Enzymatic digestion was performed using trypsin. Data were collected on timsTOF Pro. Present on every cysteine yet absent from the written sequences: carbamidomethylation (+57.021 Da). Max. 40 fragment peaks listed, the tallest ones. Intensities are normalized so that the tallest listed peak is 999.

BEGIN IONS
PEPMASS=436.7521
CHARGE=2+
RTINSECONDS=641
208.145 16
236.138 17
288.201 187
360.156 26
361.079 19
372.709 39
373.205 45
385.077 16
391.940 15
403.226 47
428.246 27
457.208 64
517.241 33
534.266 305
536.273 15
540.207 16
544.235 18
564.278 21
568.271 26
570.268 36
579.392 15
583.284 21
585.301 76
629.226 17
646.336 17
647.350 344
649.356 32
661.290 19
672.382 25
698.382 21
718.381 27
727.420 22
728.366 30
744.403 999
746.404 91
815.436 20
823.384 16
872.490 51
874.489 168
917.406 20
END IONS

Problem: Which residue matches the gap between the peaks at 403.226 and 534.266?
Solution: The match is methionine (M): gap 131.040, residue mass 131.040.

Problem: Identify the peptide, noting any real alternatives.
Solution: {"KPIMDLR": "99%"}

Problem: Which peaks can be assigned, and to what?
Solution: 288.201 is y2; 403.226 is y3; 534.266 is y4; 647.350 is y5; 744.403 is y6; 372.709 is y6(2+); 585.301 is b5; 698.382 is b6; 517.241 is y4-NH3; 208.145 is b2-H2O; 568.271 is b5-NH3; 872.490 is parent; 360.156 is int. IMD; 457.208 is int. PIMD

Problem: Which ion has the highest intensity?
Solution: At m/z 744.403: y6, corresponding to the last 6 residues (PIMDLR), charge 1+.

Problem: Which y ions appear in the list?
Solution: y2, y3, y4, y5 and y6.

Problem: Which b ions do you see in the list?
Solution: b5 and b6.